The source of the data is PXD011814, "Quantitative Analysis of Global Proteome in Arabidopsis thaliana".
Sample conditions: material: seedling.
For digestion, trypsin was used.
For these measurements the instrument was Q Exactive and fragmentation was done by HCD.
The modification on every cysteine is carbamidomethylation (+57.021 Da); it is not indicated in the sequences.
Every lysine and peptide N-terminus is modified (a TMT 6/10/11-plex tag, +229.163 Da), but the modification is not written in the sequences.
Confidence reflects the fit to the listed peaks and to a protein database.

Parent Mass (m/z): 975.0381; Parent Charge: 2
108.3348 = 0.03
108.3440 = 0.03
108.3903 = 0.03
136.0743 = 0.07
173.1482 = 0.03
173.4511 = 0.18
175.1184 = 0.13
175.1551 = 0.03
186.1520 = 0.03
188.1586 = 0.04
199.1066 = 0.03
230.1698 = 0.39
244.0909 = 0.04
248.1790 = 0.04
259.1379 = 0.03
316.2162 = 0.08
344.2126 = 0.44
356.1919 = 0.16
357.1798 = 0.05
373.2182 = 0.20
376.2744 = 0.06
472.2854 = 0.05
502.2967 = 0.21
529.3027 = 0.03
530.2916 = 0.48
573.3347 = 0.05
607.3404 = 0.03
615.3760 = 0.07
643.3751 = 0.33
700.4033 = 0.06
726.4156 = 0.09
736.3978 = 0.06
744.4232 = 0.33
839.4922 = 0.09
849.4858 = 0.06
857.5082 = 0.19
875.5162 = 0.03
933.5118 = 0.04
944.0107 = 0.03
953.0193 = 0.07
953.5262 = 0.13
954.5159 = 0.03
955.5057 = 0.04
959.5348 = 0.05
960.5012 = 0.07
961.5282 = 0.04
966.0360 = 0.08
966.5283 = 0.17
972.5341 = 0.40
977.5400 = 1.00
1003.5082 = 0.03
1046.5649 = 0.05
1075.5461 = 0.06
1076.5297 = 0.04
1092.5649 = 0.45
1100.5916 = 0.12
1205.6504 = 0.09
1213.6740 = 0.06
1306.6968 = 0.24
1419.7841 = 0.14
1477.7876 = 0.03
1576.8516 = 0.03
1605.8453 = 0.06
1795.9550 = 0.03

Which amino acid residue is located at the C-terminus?
R = arginine.

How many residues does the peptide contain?
14 residues in total.

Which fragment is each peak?
136.0743,imm Y
175.1184,y(1)
199.1066,internal-PT
230.1698,cleaved tag
244.0909,internal-N[Deamidated]Q
259.1379,y(2)-17
316.2162,a(1)
344.2126,b(1)
356.1919,y(3)-17
373.2182,y(3)
472.2854,y(4)
502.2967,a(2)
530.2916,b(2)
573.3347,y(5)
615.3760,a(3)
643.3751,b(3)
726.4156,b(4)-18
736.3978,y(6)
744.4232,b(4)
839.4922,b(5)-18
849.4858,y(7)
857.5082,b(5)
954.5159,b(6)-18
955.5057,b(6)-17
959.5348,y(8)-18
966.0360,prec-18^2+
966.5283,prec-17^2+
972.5341,b(6)
977.5400,y(8)
1075.5461,y(9)-17
1092.5649,y(9)
1100.5916,b(7)
1205.6504,y(10)
1213.6740,b(8)
1306.6968,y(11)
1419.7841,y(12)
1477.7876,b(10)
1576.8516,b(11)

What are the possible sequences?
NWITIN[Deamidated]QLYTVPTR (0.99)

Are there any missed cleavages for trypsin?
No, none.

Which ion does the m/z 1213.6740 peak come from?
That's b(8) at m/z 1213.6740, in other words the first 8 residues (NWITINQL), charge 1+.

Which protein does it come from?
Myrosinase 1 (TGG1, P37702), residues 199 to 212 (not unique: other genes encoding it, 7).